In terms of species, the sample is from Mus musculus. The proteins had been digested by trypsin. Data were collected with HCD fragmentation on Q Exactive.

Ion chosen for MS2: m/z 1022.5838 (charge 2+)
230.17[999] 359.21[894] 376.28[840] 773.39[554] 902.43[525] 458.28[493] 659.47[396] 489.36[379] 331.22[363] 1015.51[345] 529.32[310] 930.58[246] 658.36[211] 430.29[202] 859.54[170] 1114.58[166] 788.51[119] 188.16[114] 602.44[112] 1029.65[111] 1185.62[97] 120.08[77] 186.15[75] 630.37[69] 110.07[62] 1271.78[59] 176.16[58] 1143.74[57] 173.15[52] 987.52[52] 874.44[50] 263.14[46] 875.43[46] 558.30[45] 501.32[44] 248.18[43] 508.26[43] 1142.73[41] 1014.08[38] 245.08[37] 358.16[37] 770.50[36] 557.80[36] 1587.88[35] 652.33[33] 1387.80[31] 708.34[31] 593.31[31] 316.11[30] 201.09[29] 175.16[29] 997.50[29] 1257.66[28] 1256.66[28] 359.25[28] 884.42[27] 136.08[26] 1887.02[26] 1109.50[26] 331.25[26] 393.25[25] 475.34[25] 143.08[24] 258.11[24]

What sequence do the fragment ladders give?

At charge 2+, a precursor m/z of 1022.5838 gives a neutral mass of 2043.153 Da.

y fragments, read from the C-terminus, starting with one water and one proton (19.018):
y1 376.28: +357.26 = K(+229.16)
y2 489.36: +113.08 = L/I
y3 602.44: +113.08 = L/I
y4 659.47: +57.03 = G
y5 788.51: +129.04 = E
y6 859.54: +71.03 = A
y7 930.58: +71.04 = A
y8 1029.65: +99.07 = V
y9 1142.73: +113.08 = L/I
y10 1271.78: +129.05 = E
From the last y ion up to MH+: 772.38 = a gap, left open

b ladder as read from the N-terminus, with a proton (1.007) as the base:
b1 359.21: +358.20 = E with the terminal +229.16
b2 458.28: +99.07 = V
b3 529.32: +71.04 = A
b4 658.36: +129.04 = E
b5 773.39: +115.03 = D
b6 902.43: +129.04 = E
b7 1015.51: +113.08 = L/I
b8 1114.58: +99.07 = V
b9 1185.62: +71.04 = A
b10 1256.66: +71.04 = A

The matched peptide is [TMT6plex]-EVAEDELVAAEGLLK[TMT6plex], calculated mass 2043.151 Da. The mass differences alone cannot distinguish L from I.

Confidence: high
Labelled peaks:
ion	m/z
AA internal	143.08
AE internal	201.09
intact tag	230.17
ED internal	245.08
AEG internal	258.11
AED internal	316.11
a1	331.22
DEL internal	358.16
b1	359.21
y1-NH3	359.25
y1	376.28
a2	430.29
b2	458.28
y2	489.36
a3	501.32
b3	529.32
y3	602.44
a4	630.37
b4	658.36
y4	659.47
y5-H2O	770.50
b5	773.39
y5	788.51
y6	859.54
b6-H2O	884.42
b6	902.43
y7	930.58
a7	987.52
b7-H2O	997.50
b7	1015.51
y8	1029.65
b8	1114.58
y9	1142.73
y9 13C	1143.74
b9	1185.62
b10	1256.66
b10 13C	1257.66
y10	1271.78